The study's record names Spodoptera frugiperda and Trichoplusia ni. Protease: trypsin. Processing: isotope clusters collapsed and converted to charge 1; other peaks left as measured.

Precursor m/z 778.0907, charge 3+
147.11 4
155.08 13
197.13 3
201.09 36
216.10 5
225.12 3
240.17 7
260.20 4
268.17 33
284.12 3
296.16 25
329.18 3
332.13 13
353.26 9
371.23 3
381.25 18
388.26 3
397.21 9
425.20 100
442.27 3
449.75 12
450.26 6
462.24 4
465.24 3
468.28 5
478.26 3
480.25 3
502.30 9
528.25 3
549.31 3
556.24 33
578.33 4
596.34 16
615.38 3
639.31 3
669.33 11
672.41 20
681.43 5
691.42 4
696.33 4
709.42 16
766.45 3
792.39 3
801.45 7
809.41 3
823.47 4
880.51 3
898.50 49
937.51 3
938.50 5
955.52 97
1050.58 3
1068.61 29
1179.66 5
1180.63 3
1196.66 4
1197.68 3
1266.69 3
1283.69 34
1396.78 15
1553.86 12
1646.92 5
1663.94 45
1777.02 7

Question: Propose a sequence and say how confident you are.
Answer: [Gln->pyro-Glu]-QIAEMLPGILSQLGPEGLNQLK [firm]

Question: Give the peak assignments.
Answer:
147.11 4 y1
155.08 13 internal PG
197.13 3 a2
201.09 36 internal AE
216.10 5 internal SQ
225.12 3 b2
240.17 7 unassigned
260.20 4 y2
268.17 33 a3
284.12 3 internal GPE
296.16 25 b3
329.18 3 internal LSQ
332.13 13 internal AEM
353.26 9 unassigned
371.23 3 y3-NH3
381.25 18 internal LPGI
388.26 3 y3
397.21 9 a4
425.20 100 b4
442.27 3 internal ILSQ
449.75 12 y8++
450.26 6 unassigned
462.24 4 unassigned
465.24 3 unassigned
468.28 5 internal PGILS
478.26 3 y9++
480.25 3 unassigned
502.30 9 y4
528.25 3 a5
549.31 3 unassigned
556.24 33 b5
578.33 4 unassigned
596.34 16 internal PGILSQ
615.38 3 y5
639.31 3 internal PEGLNQ
669.33 11 b6
672.41 20 y6
681.43 5 unassigned
691.42 4 unassigned
696.33 4 unassigned
709.42 16 unassigned
766.45 3 unassigned
792.39 3 unassigned
801.45 7 y7
809.41 3 unassigned
823.47 4 y16-H2O++
880.51 3 y17-NH3++
898.50 49 y8
937.51 3 y9-H2O
938.50 5 y9-NH3
955.52 97 y9
1050.58 3 unassigned
1068.61 29 y10
1179.66 5 unassigned
1180.63 3 unassigned
1196.66 4 y11
1197.68 3 unassigned
1266.69 3 unassigned
1283.69 34 y12
1396.78 15 y13
1553.86 12 unassigned
1646.92 5 y16-NH3
1663.94 45 y16
1777.02 7 y17